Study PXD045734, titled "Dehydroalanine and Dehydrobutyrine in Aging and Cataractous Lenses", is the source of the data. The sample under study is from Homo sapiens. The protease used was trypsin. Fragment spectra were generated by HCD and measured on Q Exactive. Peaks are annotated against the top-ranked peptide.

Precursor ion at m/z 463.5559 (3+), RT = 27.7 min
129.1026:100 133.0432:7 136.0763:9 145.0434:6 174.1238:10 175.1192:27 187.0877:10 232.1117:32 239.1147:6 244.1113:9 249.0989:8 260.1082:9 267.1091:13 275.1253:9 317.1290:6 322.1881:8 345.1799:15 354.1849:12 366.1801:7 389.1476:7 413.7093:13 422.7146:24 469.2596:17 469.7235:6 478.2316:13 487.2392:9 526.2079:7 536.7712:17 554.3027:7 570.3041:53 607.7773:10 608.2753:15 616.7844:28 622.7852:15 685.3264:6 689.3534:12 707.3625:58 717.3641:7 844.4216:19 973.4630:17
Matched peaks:
y1: 175.1192
y2: 322.1881
y3: 469.2596
y4: 570.3041
y5: 707.3625
y5++: 354.1849
y6: 844.4216
y6++: 422.7146
y7: 973.4630
y7++: 487.2392
y8++: 536.7712
y9++: 616.7844
b2: 317.1290
b9++: 607.7773
y5-H2O: 689.3534
y5-H2O++: 345.1799
y6-H2O++: 413.7093
y7-H2O++: 478.2316
y9-NH3++: 608.2753
a1: 129.1026
int. C[Carbamidomethyl]V-CO: 232.1117
int. HT: 239.1147
int. EH-H2O: 249.0989
int. C[Carbamidomethyl]V: 260.1082
int. EH: 267.1091
int. HH: 275.1253
int. VEH: 366.1801
int. C[Carbamidomethyl]VE: 389.1476
int. C[Carbamidomethyl]VEH: 526.2079
imm(C(cam)): 133.0432
Call: [Carbamidomethyl]-VC[Carbamidomethyl]VEHHTFFR, 90%
Modifications: carbamidomethylation on the N-terminus and carbamidomethylation on C2 | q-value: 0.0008 | Measured neutral mass: 1387.646 Da